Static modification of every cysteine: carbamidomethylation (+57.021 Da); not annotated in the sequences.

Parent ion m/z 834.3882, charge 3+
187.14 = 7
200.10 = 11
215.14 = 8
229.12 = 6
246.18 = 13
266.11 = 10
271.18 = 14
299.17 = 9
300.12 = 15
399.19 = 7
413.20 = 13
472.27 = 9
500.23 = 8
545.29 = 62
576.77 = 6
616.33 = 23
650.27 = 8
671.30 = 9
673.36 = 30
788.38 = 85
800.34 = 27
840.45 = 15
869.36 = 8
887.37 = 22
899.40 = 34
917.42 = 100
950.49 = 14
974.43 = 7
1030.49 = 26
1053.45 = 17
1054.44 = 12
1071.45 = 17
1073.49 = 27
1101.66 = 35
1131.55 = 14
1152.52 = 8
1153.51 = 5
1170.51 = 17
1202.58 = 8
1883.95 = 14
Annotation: 187.14 -> internal TL-CO, 200.10 -> b3, 215.14 -> internal TL, 229.12 -> internal VE, 246.18 -> y2, 271.18 -> a4, 299.17 -> b4, 300.12 -> internal PSD, 399.19 -> internal PSDV, 413.20 -> internal PSVE, 545.29 -> y5, 616.33 -> y6, 671.30 -> b8, 673.36 -> y7, 788.38 -> y8, 800.34 -> b9, 869.36 -> b10-H2O, 887.37 -> b10, 899.40 -> y9-H2O, 917.42 -> y9, 1030.49 -> y10, 1053.45 -> b12-H2O, 1071.45 -> b12, 1131.55 -> y11, 1152.52 -> b13-H2O, 1202.58 -> y12
Proposed sequence: AAGVEDGAESPSVEATLEN(+0.98)GAPSDVK
ID confidence: 99%
Monoisotopic mass: 2500.1453 Da
Cleavages seen: 15 of 25
From protein: Ribosome assembly protein 1 (SMACR_00094, A0A8S8ZSA5)
Position in protein: 754-779
Protein's organism: Sordaria macrospora
Precursor neutral mass: 2500.143 Da

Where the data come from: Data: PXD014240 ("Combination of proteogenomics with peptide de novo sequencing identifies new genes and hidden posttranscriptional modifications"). Sample origin: Sordaria macrospora. Proteogenomics study refining the genome annotation of the model fungus Sordaria macrospora by combining database searches, six-frame translation and de novo peptide sequencing. Wild-type mycelium was grown in different media (BMM, CM, SWG) and for different times (2 to 7 days) to cover developmental and physiological states, including detection of A-to-I RNA editing events. Conditions of this sample: strain: R19027 (wild type); genotype: wild type; genome: PRJNA391581; material: mycelium; time: 7 days; medium: BMM liquid medium; method: trypsin digestion, pH 8. Enzyme: trypsin.